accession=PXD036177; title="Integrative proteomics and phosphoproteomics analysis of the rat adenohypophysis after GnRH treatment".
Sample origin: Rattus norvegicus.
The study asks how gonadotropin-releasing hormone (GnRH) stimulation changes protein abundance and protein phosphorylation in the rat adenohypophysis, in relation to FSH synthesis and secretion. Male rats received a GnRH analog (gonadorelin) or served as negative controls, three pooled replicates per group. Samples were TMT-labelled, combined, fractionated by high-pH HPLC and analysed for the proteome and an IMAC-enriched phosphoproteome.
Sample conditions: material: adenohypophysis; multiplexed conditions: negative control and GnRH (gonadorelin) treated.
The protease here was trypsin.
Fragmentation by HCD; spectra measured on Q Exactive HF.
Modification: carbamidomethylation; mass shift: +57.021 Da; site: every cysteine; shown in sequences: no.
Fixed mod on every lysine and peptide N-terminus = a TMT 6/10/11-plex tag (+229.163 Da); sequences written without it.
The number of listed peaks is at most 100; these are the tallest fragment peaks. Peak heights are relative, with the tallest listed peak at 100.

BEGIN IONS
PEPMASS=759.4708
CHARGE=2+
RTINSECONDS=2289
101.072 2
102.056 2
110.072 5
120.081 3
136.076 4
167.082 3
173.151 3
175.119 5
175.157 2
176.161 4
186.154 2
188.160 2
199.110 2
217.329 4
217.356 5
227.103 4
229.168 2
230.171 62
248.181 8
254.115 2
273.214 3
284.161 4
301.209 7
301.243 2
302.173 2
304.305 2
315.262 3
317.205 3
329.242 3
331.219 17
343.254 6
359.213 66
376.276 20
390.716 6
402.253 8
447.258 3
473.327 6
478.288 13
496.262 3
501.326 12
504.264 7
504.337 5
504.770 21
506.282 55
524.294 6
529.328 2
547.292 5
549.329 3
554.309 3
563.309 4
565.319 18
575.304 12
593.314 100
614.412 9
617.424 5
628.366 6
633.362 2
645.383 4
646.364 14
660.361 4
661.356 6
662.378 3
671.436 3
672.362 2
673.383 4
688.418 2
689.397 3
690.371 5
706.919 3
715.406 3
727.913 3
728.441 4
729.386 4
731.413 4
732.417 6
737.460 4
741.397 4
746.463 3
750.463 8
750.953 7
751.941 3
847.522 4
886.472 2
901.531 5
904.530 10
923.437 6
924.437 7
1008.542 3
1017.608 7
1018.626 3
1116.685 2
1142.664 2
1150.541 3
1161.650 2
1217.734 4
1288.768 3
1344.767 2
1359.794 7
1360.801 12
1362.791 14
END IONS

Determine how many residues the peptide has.
10 residues in total.

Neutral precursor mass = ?
Taking the proton mass 1.00728 off the m/z and then multiplying by 2 gives 1516.927 Da.

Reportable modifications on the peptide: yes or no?
Modifications to report: none.

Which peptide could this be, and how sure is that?
ATVLGTELQK
Assignment confidence: 99%

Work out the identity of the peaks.
m/z 230.17: tag ion
m/z 376.28: y1
m/z 501.33: b3
m/z 904.53: y6
m/z 614.41: b4
m/z 402.25: b2
m/z 750.46: prec-H2O²⁺
m/z 301.21: b1
m/z 1017.61: y7
m/z 750.95: prec-NH3²⁺
m/z 473.33: a3
m/z 504.34: y2
m/z 617.42: y3
m/z 901.53: b7
m/z 847.52: y5
m/z 1217.73: y9
m/z 728.44: y4-H2O
m/z 273.21: a1
m/z 671.44: b5
m/z 746.46: y4
m/z 1116.69: y8
m/z 101.07: Imm-Q
m/z 1142.66: b9
m/z 102.06: Imm-E